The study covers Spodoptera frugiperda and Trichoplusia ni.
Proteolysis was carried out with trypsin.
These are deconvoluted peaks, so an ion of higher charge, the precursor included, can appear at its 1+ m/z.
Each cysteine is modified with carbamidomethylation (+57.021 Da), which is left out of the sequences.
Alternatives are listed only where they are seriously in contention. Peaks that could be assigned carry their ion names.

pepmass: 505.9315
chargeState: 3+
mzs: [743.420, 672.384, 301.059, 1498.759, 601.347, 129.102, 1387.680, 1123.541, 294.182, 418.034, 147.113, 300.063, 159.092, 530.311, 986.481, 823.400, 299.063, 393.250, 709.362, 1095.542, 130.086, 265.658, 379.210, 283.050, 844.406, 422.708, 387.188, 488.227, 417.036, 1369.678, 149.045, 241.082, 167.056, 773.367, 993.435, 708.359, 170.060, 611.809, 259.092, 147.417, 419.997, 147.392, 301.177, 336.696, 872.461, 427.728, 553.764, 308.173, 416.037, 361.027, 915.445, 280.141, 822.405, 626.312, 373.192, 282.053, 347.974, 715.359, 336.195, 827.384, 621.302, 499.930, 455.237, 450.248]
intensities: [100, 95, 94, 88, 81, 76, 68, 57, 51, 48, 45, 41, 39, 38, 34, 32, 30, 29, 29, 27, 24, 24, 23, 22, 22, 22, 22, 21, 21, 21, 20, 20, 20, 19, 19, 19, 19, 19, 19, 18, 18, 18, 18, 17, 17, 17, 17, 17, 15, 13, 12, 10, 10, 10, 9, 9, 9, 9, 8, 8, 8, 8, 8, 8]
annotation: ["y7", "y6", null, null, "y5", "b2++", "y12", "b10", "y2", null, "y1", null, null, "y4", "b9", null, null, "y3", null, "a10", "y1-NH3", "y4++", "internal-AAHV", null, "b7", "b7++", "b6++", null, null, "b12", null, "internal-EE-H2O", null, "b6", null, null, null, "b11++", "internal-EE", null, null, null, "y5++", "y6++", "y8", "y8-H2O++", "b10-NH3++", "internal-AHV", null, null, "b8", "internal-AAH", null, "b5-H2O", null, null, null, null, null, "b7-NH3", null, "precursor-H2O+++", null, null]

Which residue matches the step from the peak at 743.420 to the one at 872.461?
Difference 129.041, in line with glutamate (E) (residue mass 129.043).

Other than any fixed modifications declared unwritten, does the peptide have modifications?
No reportable modification.

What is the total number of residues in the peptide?
Length: 13 residues.

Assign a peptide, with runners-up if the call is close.
KKEEEEAAAHVFK
Posterior probability: 0.99
Alternatives: n/a

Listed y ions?
y1, y2, y3, y4, y5, y6, y7, y8 and y12.

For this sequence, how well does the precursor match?
A theoretical m/z of 505.9316 puts the error at -0.2 ppm.

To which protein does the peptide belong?
U2 snRNP-associated SURP motif-containing protein isoform X1 (LOC118276064, A0A9R0EQ37, Spodoptera frugiperda), residues 16 to 28 (not unique: other genes encoding it, 2).

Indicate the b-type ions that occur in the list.
b2, b6, b7, b8, b9, b10, b11 and b12.